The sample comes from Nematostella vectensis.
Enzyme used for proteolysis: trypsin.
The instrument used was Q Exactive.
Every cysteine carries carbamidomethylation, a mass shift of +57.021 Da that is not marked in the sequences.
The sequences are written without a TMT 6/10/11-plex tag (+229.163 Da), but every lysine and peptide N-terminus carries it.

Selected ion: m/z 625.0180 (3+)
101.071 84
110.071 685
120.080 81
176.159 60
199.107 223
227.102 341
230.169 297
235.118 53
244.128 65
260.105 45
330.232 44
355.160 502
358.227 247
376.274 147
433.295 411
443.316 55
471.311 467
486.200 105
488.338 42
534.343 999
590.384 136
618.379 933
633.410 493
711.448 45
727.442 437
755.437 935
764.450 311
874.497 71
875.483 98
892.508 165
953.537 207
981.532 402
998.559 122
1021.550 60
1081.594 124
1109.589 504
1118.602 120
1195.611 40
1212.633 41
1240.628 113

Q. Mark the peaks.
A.
  376.274 y1
  433.295 y2
  534.343 y3
  633.410 y4
  764.450 y5
  892.508 y6
  1021.550 y7
  1118.602 y8
  358.227 b1
  471.311 b2
  618.379 b3
  755.437 b4
  981.532 b6
  1109.589 b7
  1240.628 b8
  874.497 y6-H2O
  875.483 y6-NH3
  330.232 a1
  443.316 a2
  590.384 a3
  727.442 a4
  953.537 a6
  1081.594 a7
  1212.633 a8
  199.107 int. PE-CO
  227.102 int. PE
  235.118 int. HP
  260.105 int. QM
  355.160 int. PEQ
  486.200 int. PEQM
  101.071 imm. Q
  110.071 imm. H
  120.080 imm. F
  230.169 cleaved tag

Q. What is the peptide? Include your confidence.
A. QLFHPEQMVTGK (confidence 0.99)

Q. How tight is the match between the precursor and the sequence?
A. Calculated m/z 625.0184 implies an error of -0.6 ppm.

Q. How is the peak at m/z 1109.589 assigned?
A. You are looking at b7 at m/z 1109.589, which corresponds to the first 7 residues (QLFHPEQ), charge 1+.

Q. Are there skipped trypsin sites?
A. Zero.